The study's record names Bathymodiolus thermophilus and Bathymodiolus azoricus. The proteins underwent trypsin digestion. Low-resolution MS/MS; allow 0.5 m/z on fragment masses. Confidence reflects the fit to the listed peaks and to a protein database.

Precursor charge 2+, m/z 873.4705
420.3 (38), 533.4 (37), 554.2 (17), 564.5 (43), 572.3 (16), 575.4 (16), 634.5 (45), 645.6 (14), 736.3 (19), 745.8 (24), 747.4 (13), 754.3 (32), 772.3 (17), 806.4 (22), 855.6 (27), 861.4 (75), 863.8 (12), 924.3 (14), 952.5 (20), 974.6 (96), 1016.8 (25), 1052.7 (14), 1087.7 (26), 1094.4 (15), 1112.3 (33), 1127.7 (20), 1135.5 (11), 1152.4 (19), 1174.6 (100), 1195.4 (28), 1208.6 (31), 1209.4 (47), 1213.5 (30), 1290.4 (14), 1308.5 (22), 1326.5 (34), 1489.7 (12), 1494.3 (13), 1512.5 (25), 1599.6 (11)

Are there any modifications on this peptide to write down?
No, none.

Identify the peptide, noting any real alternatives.
- EIDDVSIINLTLWSK, secure

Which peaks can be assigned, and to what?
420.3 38 y_3
533.4 37 y_4
554.2 17 b_5-H2O
564.5 43 none
572.3 16 b_5
575.4 16 none
634.5 45 y_5
645.6 14 none
736.3 19 none
745.8 24 none
747.4 13 y_6
754.3 32 b_7-H2O
772.3 17 b_7
806.4 22 none
855.6 27 none
861.4 75 y_7
863.8 12 none
924.3 14 none
952.5 20 none
974.6 96 y_8
1016.8 25 none
1052.7 14 none
1087.7 26 y_9
1094.4 15 b_10-H2O
1112.3 33 b_10
1127.7 20 none
1135.5 11 none
1152.4 19 none
1174.6 100 y_10
1195.4 28 b_11-H2O
1208.6 31 none
1209.4 47 none
1213.5 30 b_11
1290.4 14 none
1308.5 22 b_12-H2O
1326.5 34 b_12
1489.7 12 none
1494.3 13 none
1512.5 25 b_13
1599.6 11 b_14

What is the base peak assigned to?
Peak at m/z 1174.6, assigned y_10: the last 10 residues (SIINLTLWSK), charge 1+.